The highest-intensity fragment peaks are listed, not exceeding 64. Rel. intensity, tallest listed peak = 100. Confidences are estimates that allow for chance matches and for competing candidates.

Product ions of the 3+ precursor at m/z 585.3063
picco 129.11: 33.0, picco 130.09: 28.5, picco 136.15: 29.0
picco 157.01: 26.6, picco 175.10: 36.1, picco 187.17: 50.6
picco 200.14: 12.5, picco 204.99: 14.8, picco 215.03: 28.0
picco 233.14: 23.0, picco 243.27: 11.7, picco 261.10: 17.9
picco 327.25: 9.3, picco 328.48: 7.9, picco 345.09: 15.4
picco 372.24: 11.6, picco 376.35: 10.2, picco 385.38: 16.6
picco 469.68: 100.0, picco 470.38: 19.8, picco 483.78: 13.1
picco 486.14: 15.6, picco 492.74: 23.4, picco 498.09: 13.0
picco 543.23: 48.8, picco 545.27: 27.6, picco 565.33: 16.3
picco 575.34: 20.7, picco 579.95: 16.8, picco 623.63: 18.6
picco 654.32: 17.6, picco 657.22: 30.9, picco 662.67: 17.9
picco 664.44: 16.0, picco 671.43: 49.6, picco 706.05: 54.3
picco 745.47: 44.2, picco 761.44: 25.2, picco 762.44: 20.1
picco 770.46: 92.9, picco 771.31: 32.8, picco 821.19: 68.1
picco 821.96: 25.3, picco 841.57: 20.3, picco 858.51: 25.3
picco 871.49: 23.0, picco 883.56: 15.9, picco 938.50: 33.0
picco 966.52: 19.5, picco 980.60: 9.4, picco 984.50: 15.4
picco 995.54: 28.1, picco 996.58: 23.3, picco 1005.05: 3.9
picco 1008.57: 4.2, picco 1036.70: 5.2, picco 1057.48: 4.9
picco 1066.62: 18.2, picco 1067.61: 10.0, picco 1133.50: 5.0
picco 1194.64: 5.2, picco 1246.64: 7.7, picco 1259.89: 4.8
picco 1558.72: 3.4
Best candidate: LTESEQAHLSLELQR (almost certain)
Chemical formula: C74H124N22O27
Monoisotopic mass: 1752.9006 Da
Mass error: -2.0 ppm
Intensity explained: 38%
Backbone bonds with an ion: 11 of 14
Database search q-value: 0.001
Source protein: Nuclear receptor-binding factor 2 (Nrbf2, Q8VCQ3)
Position in protein: 47-61
Species: Mus musculus
Order taken from the database: S10-L11, E12-Q14
Assigned peaks:
picco 129.11: 33.0 <n/a>, picco 130.09: 28.5 <n/a>, picco 136.15: 29.0 <n/a>
picco 157.01: 26.6 <y1-18>, picco 175.10: 36.1 <y1>, picco 187.17: 50.6 <a2>
picco 200.14: 12.5 <n/a>, picco 204.99: 14.8 <n/a>, picco 215.03: 28.0 <b2>
picco 233.14: 23.0 <n/a>, picco 243.27: 11.7 <n/a>, picco 261.10: 17.9 <n/a>
picco 327.25: 9.3 <n/a>, picco 328.48: 7.9 <n/a>, picco 345.09: 15.4 <n/a>
picco 372.24: 11.6 <n/a>, picco 376.35: 10.2 <n/a>, picco 385.38: 16.6 <n/a>
picco 469.68: 100.0 <n/a>, picco 470.38: 19.8 <n/a>, picco 483.78: 13.1 <n/a>
picco 486.14: 15.6 <n/a>, picco 492.74: 23.4 <n/a>, picco 498.09: 13.0 <y8^2+>
picco 543.23: 48.8 <n/a>, picco 545.27: 27.6 <y4>, picco 565.33: 16.3 <n/a>
picco 575.34: 20.7 <n/a>, picco 579.95: 16.8 <n/a>, picco 623.63: 18.6 <n/a>
picco 654.32: 17.6 <n/a>, picco 657.22: 30.9 <n/a>, picco 662.67: 17.9 <y11^2+>
picco 664.44: 16.0 <n/a>, picco 671.43: 49.6 <n/a>, picco 706.05: 54.3 <y12^2+>
picco 745.47: 44.2 <y6>, picco 761.44: 25.2 <y13-18^2+>, picco 762.44: 20.1 <n/a>
picco 770.46: 92.9 <y13^2+>, picco 771.31: 32.8 <n/a>, picco 821.19: 68.1 <y14^2+>
picco 821.96: 25.3 <n/a>, picco 841.57: 20.3 <n/a>, picco 858.51: 25.3 <y7>
picco 871.49: 23.0 <n/a>, picco 883.56: 15.9 <n/a>, picco 938.50: 33.0 <n/a>
picco 966.52: 19.5 <n/a>, picco 980.60: 9.4 <n/a>, picco 984.50: 15.4 <n/a>
picco 995.54: 28.1 <y8>, picco 996.58: 23.3 <n/a>, picco 1005.05: 3.9 <n/a>
picco 1008.57: 4.2 <n/a>, picco 1036.70: 5.2 <n/a>, picco 1057.48: 4.9 <n/a>
picco 1066.62: 18.2 <y9>, picco 1067.61: 10.0 <y9 isotope>, picco 1133.50: 5.0 <n/a>
picco 1194.64: 5.2 <y10>, picco 1246.64: 7.7 <n/a>, picco 1259.89: 4.8 <n/a>
picco 1558.72: 3.4 <n/a>

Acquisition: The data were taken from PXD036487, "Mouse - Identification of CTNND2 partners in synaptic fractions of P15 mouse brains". The sample was sourced from Mus musculus. Conditions of this sample: strain: Swiss; material: brain synaptic membrane fraction; time: postnatal day 15. Enzyme used for proteolysis: trypsin. Which instrument and fragmentation? Orbitrap Fusion and HCD. Fragment m/z values are accurate only to about 0.5.